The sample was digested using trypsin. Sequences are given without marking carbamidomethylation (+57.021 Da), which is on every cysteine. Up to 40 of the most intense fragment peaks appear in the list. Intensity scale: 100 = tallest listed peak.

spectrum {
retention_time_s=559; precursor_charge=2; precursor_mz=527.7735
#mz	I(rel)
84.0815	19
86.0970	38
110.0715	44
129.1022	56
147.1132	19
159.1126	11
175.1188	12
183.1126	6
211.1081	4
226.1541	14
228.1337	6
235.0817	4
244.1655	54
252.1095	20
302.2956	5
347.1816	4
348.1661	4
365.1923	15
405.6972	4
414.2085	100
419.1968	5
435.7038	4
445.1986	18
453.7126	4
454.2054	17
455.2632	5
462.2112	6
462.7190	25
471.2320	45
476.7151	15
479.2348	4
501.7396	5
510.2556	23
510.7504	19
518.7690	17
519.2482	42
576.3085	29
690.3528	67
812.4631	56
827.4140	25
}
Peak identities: 175.1188 y1 +R, 576.3085 y5, 690.3528 y6 +N, 827.4140 y7 +H, 414.2085 y7++, 471.2320 y8++ +N, 228.1337 b2 +IN, 365.1923 b3 +H, 479.2348 b4 +N, 405.6972 y7-NH3++, 462.7190 y8-NH3++, 211.1081 b2-NH3, 347.1816 b3-H2O, 348.1661 b3-NH3, 462.2112 b4-NH3, 518.7690 precursor-H2O++, 252.1095 int NH, 86.0970 immonium L/I, 110.0715 immonium H
Leading candidate: INHNLNSSR (99%)
Precursor error: +0.8 ppm; Bond coverage: 5 of 8; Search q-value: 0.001; Measured neutral mass: 1053.532 Da